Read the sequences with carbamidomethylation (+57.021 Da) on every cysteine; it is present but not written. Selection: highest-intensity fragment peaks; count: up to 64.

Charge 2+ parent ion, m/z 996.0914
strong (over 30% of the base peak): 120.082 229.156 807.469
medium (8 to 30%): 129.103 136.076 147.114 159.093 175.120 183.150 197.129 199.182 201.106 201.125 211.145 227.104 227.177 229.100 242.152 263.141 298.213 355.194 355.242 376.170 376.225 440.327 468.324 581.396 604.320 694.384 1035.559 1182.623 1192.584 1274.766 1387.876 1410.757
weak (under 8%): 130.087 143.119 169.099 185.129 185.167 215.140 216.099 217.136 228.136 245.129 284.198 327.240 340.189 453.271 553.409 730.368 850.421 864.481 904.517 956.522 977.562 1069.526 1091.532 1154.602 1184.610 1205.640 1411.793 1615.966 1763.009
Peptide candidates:
#1 LIALGLPEKPLELPMFPL	strong, 90%
Modifications: none; Chemical formula: C97H159N19O23S; Monoisotopic mass: 1990.1577 Da; Precursor error: +5.3 ppm; Matched intensity: 49%; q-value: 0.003; Protein: Probable cinnamyl alcohol dehydrogenase 9 (CAD9, P42734); Position in protein: 274-291; Cleavage: one end was not made by the enzyme; Order not fixed by the main ion series: L4-G5, P7-E12, P14-M15, P17-L18
Annotated peaks:
m/z 120.08: imm F
m/z 199.18: a2
m/z 211.15: y2-H2O
m/z 227.18: b2
m/z 229.16: y2
m/z 242.15: internal ALG
m/z 284.20: internal LGL
m/z 298.21: b3
m/z 340.19: internal LPE
m/z 376.17: internal PMF
m/z 376.23: y3
m/z 440.33: a5
m/z 453.27: internal PLEL
m/z 468.32: b5
m/z 553.41: a6
m/z 581.40: b6
m/z 604.32: y5
m/z 694.38: internal PEKPLE
m/z 1274.77: b12
m/z 1387.88: b13
m/z 1410.76: y12
m/z 1615.97: b15
m/z 1763.01: b16

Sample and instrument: Organism: Arabidopsis thaliana. Sample details: strain: Col-0; genotype: wild type; material: seedlings (cotyledons); treatment: lincomycin; time: 6 days after sowing; extract: soluble protein fraction. Proteins were cut into peptides with trypsin. Which instrument? Q Exactive.